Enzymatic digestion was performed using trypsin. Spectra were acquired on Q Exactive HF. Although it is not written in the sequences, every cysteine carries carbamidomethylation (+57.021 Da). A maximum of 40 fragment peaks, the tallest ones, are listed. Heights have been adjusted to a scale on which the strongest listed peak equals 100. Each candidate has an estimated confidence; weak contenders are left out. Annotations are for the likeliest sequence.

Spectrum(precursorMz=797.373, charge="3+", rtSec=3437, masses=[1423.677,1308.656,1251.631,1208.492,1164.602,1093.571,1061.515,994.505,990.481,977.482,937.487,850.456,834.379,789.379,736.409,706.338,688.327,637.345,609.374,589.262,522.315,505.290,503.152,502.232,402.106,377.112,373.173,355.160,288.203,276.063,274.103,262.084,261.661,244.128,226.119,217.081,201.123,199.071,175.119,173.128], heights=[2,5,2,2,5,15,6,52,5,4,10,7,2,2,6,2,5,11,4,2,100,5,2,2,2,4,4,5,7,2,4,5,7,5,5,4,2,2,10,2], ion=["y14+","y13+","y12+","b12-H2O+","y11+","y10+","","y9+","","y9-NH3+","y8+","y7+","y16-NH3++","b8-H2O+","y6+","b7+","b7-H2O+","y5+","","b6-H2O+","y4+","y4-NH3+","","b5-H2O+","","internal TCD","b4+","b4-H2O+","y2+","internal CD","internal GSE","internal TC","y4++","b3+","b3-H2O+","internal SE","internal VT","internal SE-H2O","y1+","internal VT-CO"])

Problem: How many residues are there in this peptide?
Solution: Number of residues: 23.

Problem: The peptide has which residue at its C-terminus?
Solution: R, arginine.

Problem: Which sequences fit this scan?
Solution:
1. VGSEFSVTCDGSAVGSNVDPHLR | 0.99

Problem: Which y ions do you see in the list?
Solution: y1, y2, y4, y5, y6, y7, y8, y9, y10, y11, y12, y13 and y14.

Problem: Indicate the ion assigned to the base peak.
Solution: Assignment for m/z 522.315: y4+, i.e. the last 4 residues (PHLR), charge 1+.

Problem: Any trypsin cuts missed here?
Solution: No, none.